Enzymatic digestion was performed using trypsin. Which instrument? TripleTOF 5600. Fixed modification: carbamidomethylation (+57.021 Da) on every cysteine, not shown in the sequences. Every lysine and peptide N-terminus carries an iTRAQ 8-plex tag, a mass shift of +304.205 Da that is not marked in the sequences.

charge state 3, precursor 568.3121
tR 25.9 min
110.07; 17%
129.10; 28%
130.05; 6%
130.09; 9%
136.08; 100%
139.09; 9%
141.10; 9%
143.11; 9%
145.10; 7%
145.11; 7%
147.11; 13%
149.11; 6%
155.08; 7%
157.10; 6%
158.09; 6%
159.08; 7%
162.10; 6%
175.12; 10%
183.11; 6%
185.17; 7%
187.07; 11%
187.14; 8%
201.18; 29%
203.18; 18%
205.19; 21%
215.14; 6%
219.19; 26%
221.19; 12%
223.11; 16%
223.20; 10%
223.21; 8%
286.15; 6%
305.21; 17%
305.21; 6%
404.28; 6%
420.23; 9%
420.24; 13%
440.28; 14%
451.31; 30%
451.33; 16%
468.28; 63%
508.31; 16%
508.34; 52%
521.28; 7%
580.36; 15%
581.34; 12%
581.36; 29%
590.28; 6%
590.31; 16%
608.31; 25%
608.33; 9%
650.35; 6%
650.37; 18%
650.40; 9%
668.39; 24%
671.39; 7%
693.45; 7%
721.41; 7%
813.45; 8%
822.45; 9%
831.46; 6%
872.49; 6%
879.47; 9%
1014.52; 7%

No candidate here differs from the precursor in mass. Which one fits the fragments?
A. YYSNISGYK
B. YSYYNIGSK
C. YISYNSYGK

Choose C, YISYNSYGK.

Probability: 0.99
Interpreted peaks: imm(Y) = 136.08; cleaved tag = 305.21; a1 = 440.28; y1 = 451.31; b1 = 468.28; y2 = 508.34; b2 = 581.36; b3-H2O = 650.37; b3 = 668.39; y3 = 671.39; b4-H2O = 813.45; b4 = 831.46; y5 = 872.49; b6-H2O = 1014.52